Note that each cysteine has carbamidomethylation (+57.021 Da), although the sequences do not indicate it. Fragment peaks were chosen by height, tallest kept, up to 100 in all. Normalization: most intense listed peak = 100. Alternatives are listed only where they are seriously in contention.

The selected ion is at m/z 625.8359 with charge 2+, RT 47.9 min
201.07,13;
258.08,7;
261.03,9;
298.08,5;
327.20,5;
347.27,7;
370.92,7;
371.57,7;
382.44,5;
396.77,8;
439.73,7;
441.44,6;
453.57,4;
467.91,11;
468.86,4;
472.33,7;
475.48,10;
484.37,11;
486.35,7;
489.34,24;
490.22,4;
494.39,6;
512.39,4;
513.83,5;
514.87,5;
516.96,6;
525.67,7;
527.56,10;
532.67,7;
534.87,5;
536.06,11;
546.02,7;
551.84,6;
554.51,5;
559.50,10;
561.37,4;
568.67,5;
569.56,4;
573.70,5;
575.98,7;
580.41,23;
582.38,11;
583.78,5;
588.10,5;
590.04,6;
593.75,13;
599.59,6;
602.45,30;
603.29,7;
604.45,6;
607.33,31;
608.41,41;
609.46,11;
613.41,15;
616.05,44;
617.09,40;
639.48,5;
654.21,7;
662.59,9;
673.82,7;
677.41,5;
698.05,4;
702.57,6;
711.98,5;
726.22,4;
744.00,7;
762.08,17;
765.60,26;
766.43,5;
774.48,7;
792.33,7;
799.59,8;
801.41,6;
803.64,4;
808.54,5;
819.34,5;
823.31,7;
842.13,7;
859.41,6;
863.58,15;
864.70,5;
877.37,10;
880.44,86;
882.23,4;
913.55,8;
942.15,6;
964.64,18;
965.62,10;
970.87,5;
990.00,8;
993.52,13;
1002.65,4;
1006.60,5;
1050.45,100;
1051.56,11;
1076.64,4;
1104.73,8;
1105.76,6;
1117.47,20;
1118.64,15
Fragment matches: {"261.03": "y2 +NK", "489.34": "y4 +DL", "602.45": "y5 +L", "765.60": "y6 +Y", "880.44": "y7 +D", "993.52": "y8 +I", "1050.45": "y9 +G", "582.38": "y10(2+) +L", "201.07": "b2 +SL", "258.08": "b3 +G", "486.35": "b5 +ID", "877.37": "b8 +YLD", "472.33": "y4-17", "859.41": "b8-18", "490.22": "y4+i", "603.29": "y5+i", "766.43": "y6+i", "1051.56": "y9+i"}
Proposed peptide: SLGIDYLDLNK - near certain, 99%
Modified residues: none
Formula: C56H91N13O19
Precursor mass error: +1.5 ppm
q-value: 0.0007
Measured neutral mass: 1249.657 Da
Specificity: one end was not made by the enzyme
Residues whose order the peaks leave open: N10-K11

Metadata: The origin of the sample is Verticillium longisporum. Supernatant proteins precipitated with TCA/acetone, separated by 12% SDS-PAGE, lanes cut into ten slices, in-gel trypsin digestion; C18 PepMap nano-LC with LTQ Velos Pro MS/MS; Proteome Discoverer Sequest/Mascot search, spectral counting. The proteins were cleaved with trypsin. Acquired on LTQ Orbitrap Velos with CID. The fragment scans are low resolution (about ±0.5 m/z).